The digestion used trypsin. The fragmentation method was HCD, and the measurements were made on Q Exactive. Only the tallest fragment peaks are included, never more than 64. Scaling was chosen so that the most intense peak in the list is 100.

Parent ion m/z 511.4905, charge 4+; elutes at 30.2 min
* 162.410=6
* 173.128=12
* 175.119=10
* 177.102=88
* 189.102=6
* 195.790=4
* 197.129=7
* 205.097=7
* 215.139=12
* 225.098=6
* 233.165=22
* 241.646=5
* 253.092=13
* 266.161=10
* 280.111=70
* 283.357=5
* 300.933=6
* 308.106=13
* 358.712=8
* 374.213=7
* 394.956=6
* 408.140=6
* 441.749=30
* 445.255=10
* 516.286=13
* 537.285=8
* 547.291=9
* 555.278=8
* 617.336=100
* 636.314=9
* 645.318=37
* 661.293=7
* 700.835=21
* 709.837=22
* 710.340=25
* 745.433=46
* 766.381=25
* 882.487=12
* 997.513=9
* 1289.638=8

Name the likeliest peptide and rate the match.
GFC(+57.02)FLEYEDHKTAAQAR
Match confidence: 99%
Other contenders: nothing close

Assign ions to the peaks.
m/z 175.119: y1+
m/z 177.102: a2+
m/z 205.097: b2+
m/z 225.098: internal DH-CO
m/z 253.092: internal DH
m/z 266.161: internal HK
m/z 280.111: internal FC(+57.02)-CO
m/z 308.106: internal FC(+57.02)
m/z 374.213: y3+
m/z 408.140: internal YED
m/z 441.749: y8++
m/z 445.255: y4+
m/z 516.286: y5+
m/z 555.278: y10-NH3++
m/z 617.336: y6+
m/z 636.314: y11-H2O++
m/z 645.318: y11++
m/z 700.835: y12-H2O++
m/z 709.837: y12++
m/z 710.340: y12++ 13C
m/z 745.433: y7+
m/z 766.381: y13++
m/z 882.487: y8+
m/z 997.513: y9+
m/z 1289.638: y11+

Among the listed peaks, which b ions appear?
b2.

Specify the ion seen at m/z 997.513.
The signal at m/z 997.513 corresponds to y9+, namely the last 9 residues (DHKTAAQAR), charge 1+.